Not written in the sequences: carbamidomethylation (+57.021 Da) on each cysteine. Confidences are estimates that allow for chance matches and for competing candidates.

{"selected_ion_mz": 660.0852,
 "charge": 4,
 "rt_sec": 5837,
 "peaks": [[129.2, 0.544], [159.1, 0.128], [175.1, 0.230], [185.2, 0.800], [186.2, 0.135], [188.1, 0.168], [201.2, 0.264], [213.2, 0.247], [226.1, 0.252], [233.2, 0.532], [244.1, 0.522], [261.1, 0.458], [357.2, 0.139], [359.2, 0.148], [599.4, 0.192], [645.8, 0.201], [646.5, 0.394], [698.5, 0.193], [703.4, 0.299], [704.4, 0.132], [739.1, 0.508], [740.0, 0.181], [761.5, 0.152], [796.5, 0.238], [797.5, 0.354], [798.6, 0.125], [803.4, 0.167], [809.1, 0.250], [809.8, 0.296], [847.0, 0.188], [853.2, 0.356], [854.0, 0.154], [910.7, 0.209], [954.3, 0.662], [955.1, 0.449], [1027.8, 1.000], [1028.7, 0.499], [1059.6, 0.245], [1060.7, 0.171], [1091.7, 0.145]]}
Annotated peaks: y1 +R = 175.1 | y3 +IA = 359.2 | y11++ = 645.8 | y13++ +AD = 739.1 | y14++ +D = 796.5 | y15++ +L = 853.2 | y16++ +D = 910.7 | y17++ +S = 954.3 | y18++ +F = 1027.8 | y19++ +K = 1091.7 | y22+++ +GAD = 809.1 | y23+++ +L = 847.0 | b2 +VL = 213.2 | a2 = 185.2 | y12++ or a7 = 703.4
Shortlist:
- VLGADKFSDLDADTAREMLTEIAR: confident
Modified residues: none | Elemental formula: C112H185N31O40S | Monoisotopic mass: 2636.3116 Da | Error: +0.0 ppm | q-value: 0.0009 | Organism: Mycolicibacterium smegmatis | Precursor neutral mass: 2636.312 Da | Residues the ladder does not order: G3-D5, A12-D13, T14-E21, I22-A23

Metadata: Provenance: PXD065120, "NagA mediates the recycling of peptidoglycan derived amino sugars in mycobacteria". The sample was taken from Mycolicibacterium smegmatis. Sample details: material: whole cells; medium: Middlebrook 7H9; time: mid-exponential phase (OD600 0.8); genotype: wild type. The enzyme used for digestion was trypsin. Spectra from Orbitrap Fusion. The fragment scans are low resolution (about ±0.5 m/z).